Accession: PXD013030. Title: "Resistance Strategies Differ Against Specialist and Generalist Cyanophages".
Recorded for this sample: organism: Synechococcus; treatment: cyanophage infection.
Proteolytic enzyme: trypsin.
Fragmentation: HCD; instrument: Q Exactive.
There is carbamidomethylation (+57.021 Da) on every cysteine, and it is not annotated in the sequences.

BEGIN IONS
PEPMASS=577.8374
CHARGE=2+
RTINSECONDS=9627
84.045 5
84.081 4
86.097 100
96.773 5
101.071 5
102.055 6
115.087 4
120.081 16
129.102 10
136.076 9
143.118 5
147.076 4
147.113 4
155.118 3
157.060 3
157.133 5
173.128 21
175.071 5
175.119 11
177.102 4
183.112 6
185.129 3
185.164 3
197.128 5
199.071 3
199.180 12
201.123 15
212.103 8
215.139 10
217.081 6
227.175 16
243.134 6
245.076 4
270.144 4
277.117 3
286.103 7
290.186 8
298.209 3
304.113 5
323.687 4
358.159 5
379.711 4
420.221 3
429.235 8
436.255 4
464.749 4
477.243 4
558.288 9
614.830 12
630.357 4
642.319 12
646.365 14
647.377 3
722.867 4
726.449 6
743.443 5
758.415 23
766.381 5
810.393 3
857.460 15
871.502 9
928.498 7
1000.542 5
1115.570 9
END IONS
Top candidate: LLAPNPFAGVR
Estimated confidence: very likely, 90%
Also possible: nothing close
Formula: C54H87N15O13
Calculated monoisotopic mass: 1153.6608 Da
Mass error: -0.5 ppm
Explained intensity: 39%
Annotation:
- y1, 175.119
- y6, 646.365
- y6++, 323.687
- y8, 857.460
- y8++, 429.235
- y9, 928.498
- y9++, 464.749
- b2, 227.175
- b3, 298.209
- a2, 199.180
- L/I immonium, 86.097
- F immonium, 120.081